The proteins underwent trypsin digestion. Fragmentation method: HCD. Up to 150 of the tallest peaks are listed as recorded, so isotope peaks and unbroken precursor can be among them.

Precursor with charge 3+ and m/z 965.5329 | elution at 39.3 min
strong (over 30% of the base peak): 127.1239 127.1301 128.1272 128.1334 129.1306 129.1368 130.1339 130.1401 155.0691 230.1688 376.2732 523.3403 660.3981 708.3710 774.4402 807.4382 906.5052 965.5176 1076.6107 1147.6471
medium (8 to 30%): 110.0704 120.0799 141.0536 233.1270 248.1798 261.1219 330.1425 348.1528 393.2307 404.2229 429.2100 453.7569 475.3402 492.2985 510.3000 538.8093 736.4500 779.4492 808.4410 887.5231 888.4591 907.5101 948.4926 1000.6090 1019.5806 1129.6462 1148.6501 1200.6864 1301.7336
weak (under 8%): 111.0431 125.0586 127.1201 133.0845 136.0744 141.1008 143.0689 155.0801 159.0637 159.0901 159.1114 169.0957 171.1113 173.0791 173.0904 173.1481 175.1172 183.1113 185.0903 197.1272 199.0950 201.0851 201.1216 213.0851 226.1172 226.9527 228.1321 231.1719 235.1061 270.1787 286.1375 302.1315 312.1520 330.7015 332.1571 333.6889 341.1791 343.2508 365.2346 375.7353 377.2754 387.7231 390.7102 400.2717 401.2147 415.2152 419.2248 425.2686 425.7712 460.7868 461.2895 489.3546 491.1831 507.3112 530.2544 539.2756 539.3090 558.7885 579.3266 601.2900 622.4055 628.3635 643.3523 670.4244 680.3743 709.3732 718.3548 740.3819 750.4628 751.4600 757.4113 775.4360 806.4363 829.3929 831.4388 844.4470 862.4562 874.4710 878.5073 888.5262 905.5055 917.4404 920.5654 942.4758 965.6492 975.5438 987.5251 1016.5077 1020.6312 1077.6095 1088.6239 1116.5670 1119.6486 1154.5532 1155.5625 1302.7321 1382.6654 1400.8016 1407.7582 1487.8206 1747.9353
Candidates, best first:
  [+229.1629]-YVSEVVIGAPYSVTAELLNHFK[+229.1629] (0.99)
Molecular formula: C130[13C]8H214N28[15N]2O37 | Precursor error: -7.8 ppm | Share of listed intensity explained: 72% | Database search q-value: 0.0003
Peak assignments:
| m/z | ion |
|---|---|
| 110.07 | imm H |
| 120.08 | imm F |
| 127.12 | reporter |
| 127.12 | reporter |
| 127.13 | reporter |
| 128.13 | reporter |
| 128.13 | reporter |
| 129.13 | reporter |
| 129.14 | reporter |
| 130.13 | reporter |
| 130.14 | reporter |
| 136.07 | imm Y |
| 141.10 | int AP-CO |
| 155.08 | int TA-H2O |
| 169.10 | int AP |
| 171.11 | int IG |
| 173.09 | int TA |
| 183.11 | int VT-H2O |
| 201.09 | int AE |
| 201.12 | int VT |
| 226.12 | int GAP |
| 228.13 | int LN |
| 230.17 | intact tag |
| 231.17 | intact tag 13C |
| 233.13 | int PY-CO |
| 261.12 | int PY |
| 270.18 | int VIG |
| 302.13 | int TAE |
| 330.14 | int PYS-H2O |
| 330.70 | y3++ |
| 332.16 | int APY |
| 348.15 | int PYS |
| 365.23 | a1 |
| 376.27 | y1 |
| 377.28 | y1 13C |
| 387.72 | y4++ |
| 393.23 | b1 |
| 415.22 | int VSEV |
| 492.30 | b2 |
| 523.34 | y2 |
| 579.33 | b3 |
| 660.40 | y3 |
| 680.37 | a4 |
| 708.37 | b4 |
| 709.37 | b4 13C |
| 757.41 | y4-NH3 |
| 774.44 | y4 |
| 779.45 | a5 |
| 807.44 | b5 |
| 808.44 | b5 13C |
| 874.47 | y13++ |
| 878.51 | a6 |
| 887.52 | y5 |
| 888.53 | y5 13C |
| 906.51 | b6 |
| 907.51 | b6 13C |
| 1000.61 | y6 |
| 1019.58 | b7 |
| 1076.61 | b8 |
| 1077.61 | b8 13C |
| 1119.65 | a9 |
| 1129.65 | y7 |
| 1147.65 | b9 |
| 1148.65 | b9 13C |
| 1200.69 | y8 |
| 1301.73 | y9 |
| 1302.73 | y9 13C |
| 1400.80 | y10 |
| 1407.76 | b11 |
| 1487.82 | y11 |
| 1747.94 | y13 |